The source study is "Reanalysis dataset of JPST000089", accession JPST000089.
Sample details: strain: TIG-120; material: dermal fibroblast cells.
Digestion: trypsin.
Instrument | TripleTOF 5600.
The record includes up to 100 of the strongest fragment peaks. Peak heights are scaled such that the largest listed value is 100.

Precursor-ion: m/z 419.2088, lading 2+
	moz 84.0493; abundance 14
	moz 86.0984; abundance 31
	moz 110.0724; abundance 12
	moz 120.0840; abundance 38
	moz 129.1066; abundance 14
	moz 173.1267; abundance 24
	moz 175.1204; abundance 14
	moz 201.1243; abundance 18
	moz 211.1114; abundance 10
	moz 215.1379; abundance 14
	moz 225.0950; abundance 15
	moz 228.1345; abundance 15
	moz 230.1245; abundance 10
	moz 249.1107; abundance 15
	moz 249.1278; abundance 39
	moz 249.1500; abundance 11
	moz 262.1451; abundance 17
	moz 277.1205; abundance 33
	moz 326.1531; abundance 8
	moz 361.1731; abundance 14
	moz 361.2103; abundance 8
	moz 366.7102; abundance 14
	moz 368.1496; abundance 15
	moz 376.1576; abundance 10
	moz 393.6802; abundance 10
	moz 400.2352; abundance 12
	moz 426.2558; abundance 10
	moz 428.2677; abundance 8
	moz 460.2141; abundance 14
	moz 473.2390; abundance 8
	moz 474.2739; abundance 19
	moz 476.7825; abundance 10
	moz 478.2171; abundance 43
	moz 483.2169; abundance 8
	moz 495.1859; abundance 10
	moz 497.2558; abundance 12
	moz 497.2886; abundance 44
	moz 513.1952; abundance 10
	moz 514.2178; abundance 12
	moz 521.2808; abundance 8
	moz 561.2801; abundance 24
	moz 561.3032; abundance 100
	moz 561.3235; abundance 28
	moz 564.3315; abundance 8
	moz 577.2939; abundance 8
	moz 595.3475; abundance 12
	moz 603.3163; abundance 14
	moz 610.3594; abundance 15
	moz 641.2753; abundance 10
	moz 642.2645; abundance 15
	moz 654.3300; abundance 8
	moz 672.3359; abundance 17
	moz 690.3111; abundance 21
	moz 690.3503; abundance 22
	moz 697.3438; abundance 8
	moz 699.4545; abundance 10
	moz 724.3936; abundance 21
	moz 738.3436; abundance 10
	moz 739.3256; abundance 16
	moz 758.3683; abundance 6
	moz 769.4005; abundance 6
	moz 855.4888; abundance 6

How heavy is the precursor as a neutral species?
836.403 Da, which is the difference m/z − 1.00728 multiplied by 2.

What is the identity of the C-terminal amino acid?
It is arginine (R).

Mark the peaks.
imm. L/I = 86.0984, imm. F = 120.0840, y1 = 175.1204, a2 = 249.1278, b2 = 277.1205, y4 = 474.2739, y5 = 561.3032, y6-H2O = 672.3359, y6 = 690.3503

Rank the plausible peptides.
- FESLEGR, probable, 85%

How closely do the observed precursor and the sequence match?
The error is +0.3 ppm, given a calculated m/z of 419.2087.

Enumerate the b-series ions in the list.
b2.

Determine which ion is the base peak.
m/z 561.3032 is due to y5, that is, the last 5 residues (SLEGR), charge 1+.

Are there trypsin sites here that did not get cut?
Zero missed sites.